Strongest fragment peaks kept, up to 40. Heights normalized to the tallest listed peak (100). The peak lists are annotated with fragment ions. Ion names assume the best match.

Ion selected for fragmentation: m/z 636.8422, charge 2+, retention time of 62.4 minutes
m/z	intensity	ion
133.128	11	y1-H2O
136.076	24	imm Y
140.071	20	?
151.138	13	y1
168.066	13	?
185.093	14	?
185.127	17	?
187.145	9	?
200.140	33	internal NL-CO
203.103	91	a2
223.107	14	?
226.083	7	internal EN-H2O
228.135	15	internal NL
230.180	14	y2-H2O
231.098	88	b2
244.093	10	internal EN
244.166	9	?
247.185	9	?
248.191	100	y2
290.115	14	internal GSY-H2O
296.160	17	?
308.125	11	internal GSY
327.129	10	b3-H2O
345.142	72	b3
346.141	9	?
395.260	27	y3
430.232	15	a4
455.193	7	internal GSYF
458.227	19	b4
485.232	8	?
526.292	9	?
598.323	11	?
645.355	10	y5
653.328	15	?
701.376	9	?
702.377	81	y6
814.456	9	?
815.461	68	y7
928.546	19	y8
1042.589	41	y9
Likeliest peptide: TENLLGSYFPK(+4)
How sure: near certain, 99%
Modifications: a SILAC label on K11; Molecular formula: C59H85[2H]4N13O18; Error: -0.1 ppm; Bond coverage: 8 of 10; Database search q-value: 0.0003; Protein's organism: Homo sapiens; Precursor neutral mass: 1271.670 Da; Residues the ladder does not order: T1-E2, S7-Y8

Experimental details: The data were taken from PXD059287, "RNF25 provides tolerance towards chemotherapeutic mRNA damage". Sample: Homo sapiens. Sample conditions: strain: HAP1; material: cells; dose: 5 µM; time: 4 hours; extract: diGly (ubiquitin remnant) peptide enrichment. The protease used was trypsin. Fragmentation by HCD; spectra measured on Q Exactive Plus.